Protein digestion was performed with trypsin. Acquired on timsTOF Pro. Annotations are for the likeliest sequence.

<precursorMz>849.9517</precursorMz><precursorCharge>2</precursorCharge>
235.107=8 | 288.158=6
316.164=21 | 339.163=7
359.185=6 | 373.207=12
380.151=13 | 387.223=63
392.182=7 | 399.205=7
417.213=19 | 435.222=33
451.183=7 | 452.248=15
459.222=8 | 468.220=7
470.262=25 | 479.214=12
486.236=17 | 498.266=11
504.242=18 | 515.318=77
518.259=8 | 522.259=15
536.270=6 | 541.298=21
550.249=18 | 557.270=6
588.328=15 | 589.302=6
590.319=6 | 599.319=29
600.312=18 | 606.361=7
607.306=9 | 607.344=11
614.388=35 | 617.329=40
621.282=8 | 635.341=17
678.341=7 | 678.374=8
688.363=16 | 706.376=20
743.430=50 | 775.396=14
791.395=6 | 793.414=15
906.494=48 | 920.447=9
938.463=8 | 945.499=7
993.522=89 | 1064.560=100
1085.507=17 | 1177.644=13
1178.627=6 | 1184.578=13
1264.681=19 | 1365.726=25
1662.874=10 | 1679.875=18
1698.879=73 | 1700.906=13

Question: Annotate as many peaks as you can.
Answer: 1064.560 -> y10, 993.522 -> y9, 515.318 -> y5, 387.223 -> y4, 743.430 -> y7, 906.494 -> y8, 617.329 -> b6-H2O, 614.388 -> y6, 435.222 -> b4, 1365.726 -> y13, 316.164 -> b3-H2O, 706.376 -> b7, 1264.681 -> y12, 417.213 -> b4-H2O, 504.242 -> b5-H2O, 1085.507 -> b10, 635.341 -> b6, 688.363 -> b7-H2O, 522.259 -> b5, 793.414 -> b8, 775.396 -> b8-H2O, 1184.578 -> b11, 1177.644 -> y11, 373.207 -> int TSLA, 479.214 -> int SYEV, 607.344 -> a6, 938.463 -> b9-H2O, 235.107 -> b2, 392.182 -> int YEV, 451.183 -> int ASYE, 288.158 -> int SVT

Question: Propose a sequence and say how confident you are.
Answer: FSVTSLASYEVKPGLT, near certain, 99%

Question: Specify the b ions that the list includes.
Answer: b2, b4, b5, b6, b7, b8, b10 and b11.

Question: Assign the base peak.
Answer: What appears at m/z 1064.560 is y10, namely the last 10 residues (ASYEVKPGLT), charge 1+.

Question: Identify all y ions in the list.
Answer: y4, y5, y6, y7, y8, y9, y10, y11, y12 and y13.

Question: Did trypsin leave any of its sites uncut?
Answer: Zero.